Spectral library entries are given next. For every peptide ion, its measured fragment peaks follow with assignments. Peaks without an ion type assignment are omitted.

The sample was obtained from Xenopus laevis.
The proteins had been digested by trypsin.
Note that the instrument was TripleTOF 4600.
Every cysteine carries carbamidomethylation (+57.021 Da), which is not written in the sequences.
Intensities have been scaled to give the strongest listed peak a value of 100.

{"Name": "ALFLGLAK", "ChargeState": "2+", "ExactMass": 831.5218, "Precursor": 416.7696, "peak_list": [[218.151, 4, "y2"], [332.205, 4, "b3"], [388.258, 23, "y4"], [501.345, 21, "y5"], [615.387, 2, "b6"], [648.417, 100, "y6"], [761.495, 3, "y7"]]}
Estimated confidence: confident